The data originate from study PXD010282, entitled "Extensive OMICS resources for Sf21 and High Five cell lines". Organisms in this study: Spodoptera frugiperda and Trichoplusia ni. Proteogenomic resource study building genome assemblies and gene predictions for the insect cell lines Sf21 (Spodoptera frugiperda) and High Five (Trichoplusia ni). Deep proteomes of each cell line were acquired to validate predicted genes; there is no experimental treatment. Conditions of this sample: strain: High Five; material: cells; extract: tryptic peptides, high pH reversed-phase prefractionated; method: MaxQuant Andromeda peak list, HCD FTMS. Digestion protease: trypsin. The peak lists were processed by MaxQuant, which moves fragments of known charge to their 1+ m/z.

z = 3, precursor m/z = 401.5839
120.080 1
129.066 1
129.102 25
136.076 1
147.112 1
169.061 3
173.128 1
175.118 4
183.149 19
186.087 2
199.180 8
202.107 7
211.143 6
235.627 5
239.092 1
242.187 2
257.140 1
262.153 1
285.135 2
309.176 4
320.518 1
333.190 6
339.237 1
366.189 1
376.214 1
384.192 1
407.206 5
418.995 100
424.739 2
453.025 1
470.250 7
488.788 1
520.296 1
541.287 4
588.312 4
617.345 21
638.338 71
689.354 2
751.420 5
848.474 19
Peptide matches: {"ILKPLPAHASR": "99%"}
Modified residues: none
Chemical formula: C55H95N17O13
Error: +0.3 ppm
Share of listed intensity explained: 38%
Cleavages seen: 9 of 10
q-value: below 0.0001
From protein: General transcription factor IIH subunit (LOC113498441, A0A7E5W1R3)
Identified fragments:
  175.118 y1
  262.153 y2
  333.190 y3
  470.250 y4
  235.627 y4++
  541.287 y5
  638.338 y6
  751.420 y7
  376.214 y7++
  848.474 y8
  424.739 y8++
  488.788 y9++
  199.180 a2
  339.237 int(LKP)